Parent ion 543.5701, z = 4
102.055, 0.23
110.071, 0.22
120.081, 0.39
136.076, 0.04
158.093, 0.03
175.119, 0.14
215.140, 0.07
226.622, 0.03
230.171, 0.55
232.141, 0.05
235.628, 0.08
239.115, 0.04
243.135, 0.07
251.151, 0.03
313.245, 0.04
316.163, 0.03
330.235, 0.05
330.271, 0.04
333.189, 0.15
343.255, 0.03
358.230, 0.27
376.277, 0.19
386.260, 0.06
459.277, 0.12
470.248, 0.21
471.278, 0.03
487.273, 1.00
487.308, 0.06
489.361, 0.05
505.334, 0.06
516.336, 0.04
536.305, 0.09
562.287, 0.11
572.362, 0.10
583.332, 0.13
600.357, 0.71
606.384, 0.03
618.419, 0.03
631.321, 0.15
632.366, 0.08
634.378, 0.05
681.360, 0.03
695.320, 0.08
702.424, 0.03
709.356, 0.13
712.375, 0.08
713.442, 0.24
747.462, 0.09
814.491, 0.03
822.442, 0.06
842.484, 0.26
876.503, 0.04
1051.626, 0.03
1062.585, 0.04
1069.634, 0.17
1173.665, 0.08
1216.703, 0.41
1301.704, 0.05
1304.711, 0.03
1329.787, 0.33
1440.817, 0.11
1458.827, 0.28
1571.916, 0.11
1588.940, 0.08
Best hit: (+229.16)-QELLELFK(+229.16)ELHTGR
Estimated confidence: confident, 99%
Modified residues: a TMT 6/10/11-plex tag on the N-terminus and a TMT 6/10/11-plex tag on K8; Chemical formula: C93[13C]8H165N23[15N]2O27; Calculated mass: 2170.2516 Da; Bond coverage: 13 of 13; Protein match: Large subunit GTPase 1 homolog (LSG1, Q9H089); Protein positions: 367-380; Neutral mass: 2170.251 Da; Order taken from the database: none
Peak annotations: 487.273 b2; 600.357 b3; 230.171 cleaved tag; 1216.703 y8; 120.081 imm. F; 1329.787 y9; 1458.827 y10; 358.230 b1; 842.484 b5; 713.442 b4; 102.055 imm. E; 110.071 imm. H; 470.248 y4; 1069.634 y7; 333.189 y3; 175.119 y1; 583.332 y5; 459.277 a2; 1571.916 y11; 1440.817 y10-H2O; 572.362 a3; 747.462 int ELFK(+229.16); 712.375 y6; 235.628 y4^2; 1588.940 b9; 215.140 int EL-CO; 243.135 int EL; 505.334 int FK(+229.16); 487.308 int K(+229.16)E; 330.235 a1; 634.378 int FK(+229.16)E; 232.141 y2; 239.115 int HT; 814.491 a5; 158.093 y1-NH3; 1051.626 y7-H2O; 251.151 int LH; 226.622 y4-H2O^2; 618.419 int LFK(+229.16); 316.163 y3-NH3

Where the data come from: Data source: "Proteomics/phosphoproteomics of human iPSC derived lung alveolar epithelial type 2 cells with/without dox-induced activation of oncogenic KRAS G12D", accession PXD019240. Origin (species): Homo sapiens. Recorded for this sample: strain: iPSC line with NKX2-1 GFP and SFTPC tdTomato reporters; material: iPSC-derived alveolar epithelial type 2 cells; genotype: doxycycline-inducible KRAS G12D in AAVS1; extract: whole proteome; tmt mix: doxycycline vs vehicle. enzyme=trypsin. The data come from Q Exactive HF-X. These are deconvoluted peaks, so an ion of higher charge, the precursor included, can appear at its 1+ m/z.